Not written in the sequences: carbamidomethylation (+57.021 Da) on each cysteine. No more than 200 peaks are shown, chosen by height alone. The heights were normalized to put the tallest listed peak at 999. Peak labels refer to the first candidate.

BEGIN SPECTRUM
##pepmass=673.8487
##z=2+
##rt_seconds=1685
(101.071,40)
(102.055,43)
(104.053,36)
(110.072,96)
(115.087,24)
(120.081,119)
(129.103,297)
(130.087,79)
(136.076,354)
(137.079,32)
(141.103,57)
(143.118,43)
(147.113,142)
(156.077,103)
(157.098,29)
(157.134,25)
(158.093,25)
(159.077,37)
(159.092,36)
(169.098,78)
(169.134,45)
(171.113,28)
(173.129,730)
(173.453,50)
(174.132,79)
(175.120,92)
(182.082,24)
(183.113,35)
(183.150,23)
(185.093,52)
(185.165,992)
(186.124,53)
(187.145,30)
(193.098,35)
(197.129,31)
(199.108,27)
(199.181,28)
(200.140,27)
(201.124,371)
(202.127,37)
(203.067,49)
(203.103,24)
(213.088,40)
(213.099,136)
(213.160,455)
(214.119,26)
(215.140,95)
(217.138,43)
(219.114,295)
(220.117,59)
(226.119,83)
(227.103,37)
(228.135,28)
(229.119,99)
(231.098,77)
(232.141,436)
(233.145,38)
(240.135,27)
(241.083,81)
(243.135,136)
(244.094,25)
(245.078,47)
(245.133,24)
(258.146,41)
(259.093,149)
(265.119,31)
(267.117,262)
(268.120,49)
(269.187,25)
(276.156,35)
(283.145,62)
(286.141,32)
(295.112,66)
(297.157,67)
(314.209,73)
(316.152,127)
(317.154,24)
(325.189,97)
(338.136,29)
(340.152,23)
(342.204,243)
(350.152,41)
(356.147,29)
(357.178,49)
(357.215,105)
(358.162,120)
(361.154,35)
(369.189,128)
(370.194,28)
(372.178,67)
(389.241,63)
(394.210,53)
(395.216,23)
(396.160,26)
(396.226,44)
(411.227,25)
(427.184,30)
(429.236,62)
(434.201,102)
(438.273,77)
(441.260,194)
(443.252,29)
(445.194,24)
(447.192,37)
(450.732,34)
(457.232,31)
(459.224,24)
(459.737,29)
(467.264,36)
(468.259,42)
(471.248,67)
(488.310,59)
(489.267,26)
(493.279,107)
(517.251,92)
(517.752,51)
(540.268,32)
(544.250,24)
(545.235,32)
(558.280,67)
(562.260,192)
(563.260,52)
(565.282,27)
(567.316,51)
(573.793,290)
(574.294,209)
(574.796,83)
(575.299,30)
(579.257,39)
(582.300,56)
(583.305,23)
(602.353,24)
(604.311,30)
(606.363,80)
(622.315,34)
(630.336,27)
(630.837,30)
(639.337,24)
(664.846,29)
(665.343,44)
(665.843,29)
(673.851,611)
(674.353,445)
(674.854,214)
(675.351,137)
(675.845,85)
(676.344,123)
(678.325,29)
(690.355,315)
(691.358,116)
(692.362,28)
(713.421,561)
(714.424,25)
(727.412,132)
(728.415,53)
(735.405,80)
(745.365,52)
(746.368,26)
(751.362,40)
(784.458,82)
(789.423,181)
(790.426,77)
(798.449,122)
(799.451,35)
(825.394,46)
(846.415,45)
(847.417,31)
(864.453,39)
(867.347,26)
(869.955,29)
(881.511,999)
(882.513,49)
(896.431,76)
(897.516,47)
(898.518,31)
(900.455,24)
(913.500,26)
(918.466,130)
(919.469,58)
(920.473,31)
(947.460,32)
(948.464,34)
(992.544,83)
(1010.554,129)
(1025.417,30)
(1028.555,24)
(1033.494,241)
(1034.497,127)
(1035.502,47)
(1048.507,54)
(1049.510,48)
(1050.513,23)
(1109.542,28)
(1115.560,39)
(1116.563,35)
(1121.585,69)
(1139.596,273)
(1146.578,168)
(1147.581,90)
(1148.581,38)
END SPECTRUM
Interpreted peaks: y_1 (175.120) | y_2 (232.141) | y_4 (434.201) | y_5 (562.260) | y_6 (690.355) | y_7 (789.423) | y_8 (918.466) | y_8++ (459.737) | y_9 (1033.494) | y_9++ (517.251) | y_10 (1146.578) | y_10++ (573.793) | y_11++ (630.336) | b_2 (201.124) | b_3 (314.209) | b_4 (429.236) | b_5 (558.280) | b_8 (913.500) | b_10 (1115.560) | y_1-NH3 (158.093) | y_5-H2O (544.250) | y_5-NH3 (545.235) | y_8-H2O (900.455) | y_8-H2O++ (450.732) | y_10-NH3++ (565.282) | b_2-H2O (183.113) | b_4-H2O (411.227) | b_5-H2O (540.268) | b_6-H2O (639.337) | a_2 (173.129) | prec-H2O++ (664.846) | prec-NH3++ (665.343) | prec++ (673.851) | internal LDE-H2O (340.152) | internal ILD (342.204) | internal EVK (357.215) | internal LDE (358.162) | internal LDEV (457.232) | internal KQSD (459.224) | internal ILDE (471.248) | imm. Q (101.071) | imm. E (102.055) | a_2 isotope (174.132) | b_2 isotope (202.127) | y_2 isotope (233.145) | y_9++ isotope (517.752) | y_5 isotope (563.260) | y_10++ isotope (574.294) | y_10++ 2nd isotope (574.796) | y_10++ 3rd isotope (575.299) | y_11++ isotope (630.837) | prec-NH3++ isotope (665.843) | prec++ isotope (674.353) | prec++ 2nd isotope (674.854) | prec++ 3rd isotope (675.351) | y_6 isotope (691.358) | y_6 2nd isotope (692.362) | y_7 isotope (790.426) | y_8 isotope (919.469) | y_8 2nd isotope (920.473) | y_9 isotope (1034.497) | y_9 2nd isotope (1035.502) | b_10 isotope (1116.563) | y_10 isotope (1147.581) | y_10 2nd isotope (1148.581)
Top hit: SILDEVKQSDGR [secure]
Matched intensity: 40%; Bond coverage: 10 of 11; Neutral mass: 1345.683 Da

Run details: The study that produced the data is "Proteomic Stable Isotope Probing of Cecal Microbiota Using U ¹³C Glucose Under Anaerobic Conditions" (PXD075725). Sample conditions: organism: mouse cecal microbiota; treatment: 100% U-13C glucose labelling; medium: deoxygenated M9 medium with 0.3 g/L sodium thioglycolate; setting: anaerobic incubation. Digestion enzyme: trypsin. The measurements used Orbitrap Fusion Lumos as the mass spectrometer and HCD for fragmentation.